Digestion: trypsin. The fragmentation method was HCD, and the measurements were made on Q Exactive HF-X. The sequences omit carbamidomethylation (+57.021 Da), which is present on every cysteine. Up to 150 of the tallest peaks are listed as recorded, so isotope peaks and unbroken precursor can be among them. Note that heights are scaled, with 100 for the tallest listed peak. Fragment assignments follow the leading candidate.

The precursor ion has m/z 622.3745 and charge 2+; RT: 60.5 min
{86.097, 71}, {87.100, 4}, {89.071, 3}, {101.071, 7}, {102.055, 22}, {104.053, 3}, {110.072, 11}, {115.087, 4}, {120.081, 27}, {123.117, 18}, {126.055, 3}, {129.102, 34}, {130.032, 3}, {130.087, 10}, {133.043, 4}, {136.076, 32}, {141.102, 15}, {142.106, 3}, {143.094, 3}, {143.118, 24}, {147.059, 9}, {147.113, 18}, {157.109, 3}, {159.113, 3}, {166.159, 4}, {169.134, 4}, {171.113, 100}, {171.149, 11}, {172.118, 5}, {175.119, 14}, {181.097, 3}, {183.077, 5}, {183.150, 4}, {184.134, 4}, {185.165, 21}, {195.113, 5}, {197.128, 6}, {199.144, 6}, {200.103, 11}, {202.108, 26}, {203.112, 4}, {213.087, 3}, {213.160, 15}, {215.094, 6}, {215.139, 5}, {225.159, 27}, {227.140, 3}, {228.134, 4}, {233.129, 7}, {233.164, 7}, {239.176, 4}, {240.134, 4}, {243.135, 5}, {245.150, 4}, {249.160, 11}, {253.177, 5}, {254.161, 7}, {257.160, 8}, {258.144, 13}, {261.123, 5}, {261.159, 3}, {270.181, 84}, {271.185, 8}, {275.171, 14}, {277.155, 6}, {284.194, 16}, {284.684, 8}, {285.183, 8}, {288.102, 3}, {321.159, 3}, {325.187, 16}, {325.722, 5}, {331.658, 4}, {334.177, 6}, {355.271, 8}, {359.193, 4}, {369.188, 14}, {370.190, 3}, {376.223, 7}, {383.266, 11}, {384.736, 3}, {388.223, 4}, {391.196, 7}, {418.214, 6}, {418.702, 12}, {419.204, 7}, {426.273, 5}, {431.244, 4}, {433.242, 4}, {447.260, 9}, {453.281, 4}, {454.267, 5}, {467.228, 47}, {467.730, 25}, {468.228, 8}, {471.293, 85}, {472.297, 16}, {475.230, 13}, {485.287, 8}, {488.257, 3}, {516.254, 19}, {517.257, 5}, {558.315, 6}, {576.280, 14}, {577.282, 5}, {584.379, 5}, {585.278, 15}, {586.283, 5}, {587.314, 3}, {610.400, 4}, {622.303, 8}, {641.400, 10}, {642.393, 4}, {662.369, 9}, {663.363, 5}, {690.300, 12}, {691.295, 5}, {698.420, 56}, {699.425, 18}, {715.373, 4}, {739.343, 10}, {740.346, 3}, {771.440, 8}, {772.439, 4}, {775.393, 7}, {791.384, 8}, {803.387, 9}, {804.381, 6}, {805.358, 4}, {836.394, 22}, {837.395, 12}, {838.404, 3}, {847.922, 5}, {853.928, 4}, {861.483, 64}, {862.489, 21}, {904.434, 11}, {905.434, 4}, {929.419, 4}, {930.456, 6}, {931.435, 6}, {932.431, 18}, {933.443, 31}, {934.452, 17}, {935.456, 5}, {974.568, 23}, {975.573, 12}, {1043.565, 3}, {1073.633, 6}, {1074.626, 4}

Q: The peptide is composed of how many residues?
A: Residues: 12.

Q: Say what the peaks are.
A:
mz,ion
147.113,y1 +K
275.171,y2 +Q
471.293,y4 +PV
584.379,y5 +L
641.400,y6 +G
698.420,y7 +G
861.483,y8 +Y
431.244,y8²⁺
974.568,y9 +L
1073.633,y10 +V
171.113,b2 +VA
270.181,b3 +V
383.266,b4 +L
129.102,y1-H2O
130.087,y1-NH3
257.160,y2-H2O
258.144,y2-NH3
453.281,y4-H2O
454.267,y4-NH3
143.118,a2
355.271,a4
169.134,internal PV-CO
185.165,internal VL-CO
197.128,internal PV
213.160,internal VL
228.134,internal VQ
249.160,internal LY-CO
277.155,internal LY
284.194,internal AVL
325.187,internal PVQ
334.177,internal LYG
376.223,internal VLY
391.196,internal LYGG
433.242,internal VLYG
447.260,internal AVLY
86.097,imm L/I
101.071,imm Q
136.076,imm Y
87.100,imm L/I 13C
172.118,b2 13C
271.185,b3 13C
472.297,y4 13C
699.425,y7 13C
862.489,y8 13C
975.573,y9 13C

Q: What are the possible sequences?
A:
1. VAVLYGGLPVQK - almost certain, 99%